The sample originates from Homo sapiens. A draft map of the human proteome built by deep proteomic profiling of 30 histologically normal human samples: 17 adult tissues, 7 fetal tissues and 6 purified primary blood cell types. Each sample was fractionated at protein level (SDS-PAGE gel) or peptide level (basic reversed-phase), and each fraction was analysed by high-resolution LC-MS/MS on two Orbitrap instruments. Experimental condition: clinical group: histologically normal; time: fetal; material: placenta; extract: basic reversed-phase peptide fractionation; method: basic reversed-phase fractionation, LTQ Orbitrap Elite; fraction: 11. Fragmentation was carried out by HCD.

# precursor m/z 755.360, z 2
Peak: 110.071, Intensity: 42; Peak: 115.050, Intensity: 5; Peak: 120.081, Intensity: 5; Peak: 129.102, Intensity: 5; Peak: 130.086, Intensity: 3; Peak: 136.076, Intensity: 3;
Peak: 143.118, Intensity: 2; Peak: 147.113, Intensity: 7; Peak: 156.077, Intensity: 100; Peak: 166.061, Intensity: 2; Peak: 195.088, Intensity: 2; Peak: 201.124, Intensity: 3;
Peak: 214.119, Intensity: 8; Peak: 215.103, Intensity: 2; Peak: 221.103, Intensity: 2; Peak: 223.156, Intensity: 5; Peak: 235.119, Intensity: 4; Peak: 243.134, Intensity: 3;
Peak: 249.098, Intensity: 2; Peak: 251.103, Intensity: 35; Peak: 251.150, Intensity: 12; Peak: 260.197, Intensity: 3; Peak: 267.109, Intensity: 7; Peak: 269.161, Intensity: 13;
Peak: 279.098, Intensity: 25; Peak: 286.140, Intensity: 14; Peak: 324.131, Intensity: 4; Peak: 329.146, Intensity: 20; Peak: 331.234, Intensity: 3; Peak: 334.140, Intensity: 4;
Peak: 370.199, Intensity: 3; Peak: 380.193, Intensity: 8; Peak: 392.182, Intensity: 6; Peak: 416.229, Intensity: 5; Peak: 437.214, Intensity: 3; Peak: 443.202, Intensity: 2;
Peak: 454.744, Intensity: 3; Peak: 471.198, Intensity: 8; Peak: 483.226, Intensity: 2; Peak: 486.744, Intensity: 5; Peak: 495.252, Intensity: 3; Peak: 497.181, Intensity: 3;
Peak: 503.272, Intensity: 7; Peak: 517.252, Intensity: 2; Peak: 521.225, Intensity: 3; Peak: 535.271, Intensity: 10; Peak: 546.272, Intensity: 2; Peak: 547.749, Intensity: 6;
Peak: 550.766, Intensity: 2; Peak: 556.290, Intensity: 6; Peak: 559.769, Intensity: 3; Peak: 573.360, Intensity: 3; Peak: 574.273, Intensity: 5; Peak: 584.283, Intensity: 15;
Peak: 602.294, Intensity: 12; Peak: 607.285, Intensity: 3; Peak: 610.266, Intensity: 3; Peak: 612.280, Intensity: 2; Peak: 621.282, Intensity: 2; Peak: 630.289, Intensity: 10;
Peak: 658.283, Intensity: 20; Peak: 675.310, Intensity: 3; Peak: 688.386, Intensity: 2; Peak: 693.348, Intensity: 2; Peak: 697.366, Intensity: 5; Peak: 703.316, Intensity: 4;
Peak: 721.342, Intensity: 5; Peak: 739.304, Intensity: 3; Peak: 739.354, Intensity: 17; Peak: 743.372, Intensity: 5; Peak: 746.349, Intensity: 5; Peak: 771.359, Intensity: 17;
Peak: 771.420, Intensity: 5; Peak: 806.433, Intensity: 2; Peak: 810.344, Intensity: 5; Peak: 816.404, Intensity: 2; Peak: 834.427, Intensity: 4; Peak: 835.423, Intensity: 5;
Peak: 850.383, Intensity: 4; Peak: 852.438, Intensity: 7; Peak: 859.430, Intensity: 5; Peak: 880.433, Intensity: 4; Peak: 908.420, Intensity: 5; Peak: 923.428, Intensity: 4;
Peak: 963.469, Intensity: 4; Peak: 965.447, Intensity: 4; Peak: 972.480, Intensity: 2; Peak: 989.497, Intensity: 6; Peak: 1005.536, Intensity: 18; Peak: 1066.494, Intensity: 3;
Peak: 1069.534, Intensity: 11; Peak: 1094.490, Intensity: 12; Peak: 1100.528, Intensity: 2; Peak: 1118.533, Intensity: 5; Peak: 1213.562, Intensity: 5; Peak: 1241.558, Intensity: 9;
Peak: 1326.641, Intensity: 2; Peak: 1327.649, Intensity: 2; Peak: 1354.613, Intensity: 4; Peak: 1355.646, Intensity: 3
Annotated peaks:
156.08	y1
269.16	y2
416.23	y3
602.29	y5
739.35	y6
852.44	y7
989.50	y8
495.25	y8++
1118.53	y9
559.77	y9++
279.10	b2
392.18	b3
521.23	b4
658.28	b5
908.42	b7
965.45	b8
483.23	b8++
1094.49	b9
547.75	b9++
1241.56	b10
621.28	b10++
251.15	y2-H2O
1100.53	y9-H2O
550.77	y9-H2O++
612.28	b10-H2O++
251.10	a2
630.29	a5
880.43	a7
1066.49	a9
1213.56	a10
746.35	parent-H2O++
195.09	internal-HG
243.13	internal-IE
249.10	internal-EH-H2O
267.11	internal-EH
324.13	internal-HGQ[Deamidated]
334.14	internal-GQ[Deamidated]F
380.19	internal-IEH
437.21	internal-LHGQ[Deamidated]
471.20	internal-HGQ[Deamidated]F
517.25	internal-EHLH
110.07	immonium H
120.08	immonium F
136.08	immonium Y
Proposed peptide: DYIEHLHGQ[Deamidated]FLH - 99%
Modified residues: deamidation on Q9 | Chemical formula: C70H96N18O20 | Explained intensity: 61% | Backbone bonds with an ion: 10 of 11 | Organism: Homo sapiens | Order not fixed by the main ion series: D1-Y2